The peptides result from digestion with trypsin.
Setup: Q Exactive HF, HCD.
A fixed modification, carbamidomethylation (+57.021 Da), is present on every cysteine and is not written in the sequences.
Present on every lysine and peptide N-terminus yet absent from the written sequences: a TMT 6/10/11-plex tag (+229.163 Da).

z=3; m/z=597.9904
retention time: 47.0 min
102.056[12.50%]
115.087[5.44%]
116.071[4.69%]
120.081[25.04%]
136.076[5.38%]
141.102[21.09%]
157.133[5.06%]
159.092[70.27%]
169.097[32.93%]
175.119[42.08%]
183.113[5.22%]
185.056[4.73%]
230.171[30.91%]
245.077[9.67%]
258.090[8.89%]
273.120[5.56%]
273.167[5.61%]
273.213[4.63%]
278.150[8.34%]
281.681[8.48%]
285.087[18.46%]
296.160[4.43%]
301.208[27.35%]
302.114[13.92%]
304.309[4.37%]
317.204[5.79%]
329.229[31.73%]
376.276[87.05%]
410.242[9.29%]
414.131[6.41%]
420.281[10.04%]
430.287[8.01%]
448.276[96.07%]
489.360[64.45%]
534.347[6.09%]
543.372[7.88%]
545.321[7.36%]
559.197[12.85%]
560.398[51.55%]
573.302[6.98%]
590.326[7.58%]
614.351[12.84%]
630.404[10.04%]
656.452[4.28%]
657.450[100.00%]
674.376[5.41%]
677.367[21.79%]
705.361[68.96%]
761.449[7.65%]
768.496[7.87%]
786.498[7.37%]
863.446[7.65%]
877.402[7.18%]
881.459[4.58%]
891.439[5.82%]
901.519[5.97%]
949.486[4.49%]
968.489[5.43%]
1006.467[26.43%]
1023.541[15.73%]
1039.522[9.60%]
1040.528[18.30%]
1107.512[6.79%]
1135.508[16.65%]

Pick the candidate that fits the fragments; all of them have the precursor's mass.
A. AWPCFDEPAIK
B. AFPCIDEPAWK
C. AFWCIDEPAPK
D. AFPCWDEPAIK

D.

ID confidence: 99%
What each peak is: 102.056 = imm. E | 120.081 = imm. F | 141.102 = int(PA-CO) | 159.092 = imm. W | 169.097 = int(PA) | 230.171 = whole tag | 245.077 = int(DE) | 258.090 = int(PC) | 273.213 = a(1) | 301.208 = b(1) | 302.114 = int(WD) | 329.229 = y(4) 2+ | 376.276 = y(1) | 420.281 = a(2) | 448.276 = b(2) | 489.360 = y(2) | 543.372 = y(3)-NH3 | 559.197 = int(PCWD) | 560.398 = y(3) | 657.450 = y(4) | 677.367 = a(4) | 705.361 = b(4) | 786.498 = y(5) | 863.446 = a(5) | 891.439 = b(5) | 901.519 = y(6) | 1006.467 = b(6) | 1107.512 = a(7) | 1135.508 = b(7)